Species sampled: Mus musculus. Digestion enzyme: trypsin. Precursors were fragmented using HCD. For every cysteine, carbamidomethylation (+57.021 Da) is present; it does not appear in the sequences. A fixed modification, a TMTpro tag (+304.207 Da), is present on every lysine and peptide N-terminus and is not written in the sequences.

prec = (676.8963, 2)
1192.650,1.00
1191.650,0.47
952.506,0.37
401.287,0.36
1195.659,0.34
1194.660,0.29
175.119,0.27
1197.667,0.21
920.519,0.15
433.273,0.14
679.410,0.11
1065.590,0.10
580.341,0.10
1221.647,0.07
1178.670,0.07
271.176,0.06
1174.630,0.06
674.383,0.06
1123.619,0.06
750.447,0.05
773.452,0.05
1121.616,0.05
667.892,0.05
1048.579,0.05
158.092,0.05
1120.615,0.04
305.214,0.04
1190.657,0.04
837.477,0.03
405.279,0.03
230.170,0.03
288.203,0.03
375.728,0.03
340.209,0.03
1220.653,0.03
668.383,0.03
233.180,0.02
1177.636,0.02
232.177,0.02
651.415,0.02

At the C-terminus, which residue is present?
Arginine (R)

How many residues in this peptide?
9 residues in total.

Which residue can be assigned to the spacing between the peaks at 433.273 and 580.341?
The gap equals 147.068 and corresponds to phenylalanine (F), which has a residue mass of 147.068.

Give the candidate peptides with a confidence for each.
QFVASDILR
How sure: secure
Next best: nothing close

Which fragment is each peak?
y1-NH3 at 158.092 | y1 at 175.119 | y2-NH3 at 271.176 | y2 at 288.203 | whole tag at 305.214 | y3 at 401.287 | a1 at 405.279 | b1 at 433.273 | b2 at 580.341 | a3 at 651.415 | precursor-H2O^2 at 667.892 | precursor-NH3^2 at 668.383 | y6 at 674.383 | b3 at 679.410 | b4 at 750.447 | y7 at 773.452 | b5 at 837.477 | y8 at 920.519 | b6 at 952.506 | b7 at 1065.590 | b8 at 1178.670

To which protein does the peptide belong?
DnaJ homolog subfamily C member 7 (Dnajc7, Q9QYI3), residues 196 to 204.

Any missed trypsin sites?
Zero missed sites.

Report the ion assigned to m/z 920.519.
At m/z 920.519: y8, corresponding to the last 8 residues (FVASDILR), charge 1+.